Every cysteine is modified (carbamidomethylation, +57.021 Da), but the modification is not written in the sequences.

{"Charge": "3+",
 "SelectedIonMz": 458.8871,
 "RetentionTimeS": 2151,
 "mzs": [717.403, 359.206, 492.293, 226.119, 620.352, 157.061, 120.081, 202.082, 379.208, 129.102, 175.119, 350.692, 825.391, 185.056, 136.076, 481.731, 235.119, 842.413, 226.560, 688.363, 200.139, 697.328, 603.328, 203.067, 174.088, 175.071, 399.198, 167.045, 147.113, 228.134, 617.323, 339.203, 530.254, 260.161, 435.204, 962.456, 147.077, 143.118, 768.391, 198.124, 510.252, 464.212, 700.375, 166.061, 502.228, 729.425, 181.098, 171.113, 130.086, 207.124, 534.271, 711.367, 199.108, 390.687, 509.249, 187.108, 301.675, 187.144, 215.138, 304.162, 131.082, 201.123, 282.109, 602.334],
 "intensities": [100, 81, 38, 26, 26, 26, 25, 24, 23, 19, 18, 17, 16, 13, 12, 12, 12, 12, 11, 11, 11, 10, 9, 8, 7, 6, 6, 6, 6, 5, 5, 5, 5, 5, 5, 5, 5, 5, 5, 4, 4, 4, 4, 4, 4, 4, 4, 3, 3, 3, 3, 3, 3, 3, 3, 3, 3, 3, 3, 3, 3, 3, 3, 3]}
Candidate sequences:
  SDLPHQYVMER - almost certain
PTMs: none | Mass error: -0.2 ppm | Bond coverage: 9 of 10 | Protein match: GTPase (Ferpe_0985, H9UC52) | Protein's organism: Fervidobacterium pennivorans | Measured neutral mass: 1373.639 Da | Order not shown by the fragments: S1-D2
Explained peaks: immonium Y at 136.076; a2 at 175.071; y1 at 175.119; b2-H2O at 185.056; b2 at 203.067; y2 at 304.162; y3 at 435.204; y7 2+ at 481.731; y8 2+ at 530.254; y4 at 534.271; y5 at 697.328; y6 at 825.391; y7 at 962.456

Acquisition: organism=Fervidobacterium pennivorans DSM 9078. Conditions of this sample: strain: DSM 9078; genome: CP003260. The proteins had been digested by trypsin. For these measurements the instrument was Orbitrap Exploris 480.